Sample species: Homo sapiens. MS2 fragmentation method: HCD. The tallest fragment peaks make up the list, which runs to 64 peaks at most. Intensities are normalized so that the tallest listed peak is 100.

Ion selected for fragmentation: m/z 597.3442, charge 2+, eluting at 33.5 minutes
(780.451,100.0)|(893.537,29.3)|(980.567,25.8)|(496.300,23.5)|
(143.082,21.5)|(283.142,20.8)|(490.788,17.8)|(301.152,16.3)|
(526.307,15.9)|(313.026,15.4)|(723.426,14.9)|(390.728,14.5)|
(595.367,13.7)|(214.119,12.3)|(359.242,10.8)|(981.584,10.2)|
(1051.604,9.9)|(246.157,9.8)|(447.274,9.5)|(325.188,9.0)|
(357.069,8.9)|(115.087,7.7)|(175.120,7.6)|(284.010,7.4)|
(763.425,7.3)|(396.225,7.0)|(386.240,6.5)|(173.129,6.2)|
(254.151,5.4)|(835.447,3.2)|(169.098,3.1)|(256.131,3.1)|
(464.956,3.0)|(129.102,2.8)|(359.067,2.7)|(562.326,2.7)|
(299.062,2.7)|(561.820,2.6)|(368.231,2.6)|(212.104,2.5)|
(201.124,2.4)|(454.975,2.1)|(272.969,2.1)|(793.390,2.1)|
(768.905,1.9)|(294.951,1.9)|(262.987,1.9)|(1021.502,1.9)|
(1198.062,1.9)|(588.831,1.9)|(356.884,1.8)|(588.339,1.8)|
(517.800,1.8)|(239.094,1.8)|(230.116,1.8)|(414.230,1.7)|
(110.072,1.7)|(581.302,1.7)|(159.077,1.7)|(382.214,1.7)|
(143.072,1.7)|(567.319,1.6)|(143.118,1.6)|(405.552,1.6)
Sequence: AAASIGQVHLAR
P(correct): 0.99
Mods: none
Elemental formula: C51H88N18O15
Calculated mass: 1192.6677 Da
Source protein: Atypical kinase COQ8A, mitochondrial (COQ8A, Q8NI60)
Precursor neutral mass: 1192.674 Da
Labelled peaks:
* 110.072 = H immonium
* 115.087 = a2
* 143.082 = b2
* 159.077 = AS internal
* 173.129 = SI-CO internal
* 175.120 = y1
* 201.124 = SI internal
* 212.104 = AAS-H2O internal
* 214.119 = b3
* 230.116 = AAS internal
* 246.157 = y2
* 283.142 = b4-H2O
* 301.152 = b4
* 359.242 = y3
* 382.214 = y7-NH3 2+
* 386.240 = a5
* 390.728 = y7 2+
* 396.225 = b5-H2O
* 414.230 = b5
* 447.274 = y8 2+
* 490.788 = y9 2+
* 496.300 = y4
* 526.307 = y10 2+
* 561.820 = y11 2+
* 562.326 = y11 2+ isotope
* 581.302 = b7-H2O
* 588.339 = parent-H2O 2+
* 588.831 = parent-NH3 2+
* 595.367 = y5
* 723.426 = y6
* 763.425 = y7-NH3
* 780.451 = y7
* 835.447 = b9
* 893.537 = y8
* 980.567 = y9
* 1051.604 = y10